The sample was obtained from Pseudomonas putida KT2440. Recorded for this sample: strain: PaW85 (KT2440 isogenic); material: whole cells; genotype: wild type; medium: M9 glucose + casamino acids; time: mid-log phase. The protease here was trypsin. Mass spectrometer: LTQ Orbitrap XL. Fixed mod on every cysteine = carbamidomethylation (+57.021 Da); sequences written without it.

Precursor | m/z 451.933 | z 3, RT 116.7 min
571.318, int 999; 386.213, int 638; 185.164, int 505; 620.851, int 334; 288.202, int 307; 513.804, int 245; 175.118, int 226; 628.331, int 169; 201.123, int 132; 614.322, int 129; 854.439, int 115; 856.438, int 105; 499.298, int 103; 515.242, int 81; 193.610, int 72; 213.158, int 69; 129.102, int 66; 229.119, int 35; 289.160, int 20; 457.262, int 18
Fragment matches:
175.118,y1 +R
288.202,y2 +I
457.262,y8(2+)
513.804,y9(2+) +L
571.318,y10(2+) +D
620.851,y11(2+) +V
213.158,b2 +LV
185.164,a2
201.123,int LS
229.119,int DL
Ranked matches:
#1 LVDLSGPRVEIR (99%)
Modifications: none; Formula: C59H104N18O18; Calculated monoisotopic mass: 1352.7776 Da; Protein match: ATP-dependent DEAD-box RNA helicase require for 50S ribosomal subunit biogenesis (srmB, Q88ED3); Neutral mass: 1352.777 Da
Another precursor seems to contribute: DGDKVLIDIPNR, 3+, precursor 452.25. Ions: y2 289.160, y3 386.213, y4 499.298, b5 515.242, y5 614.322, b6 628.331, b8 856.438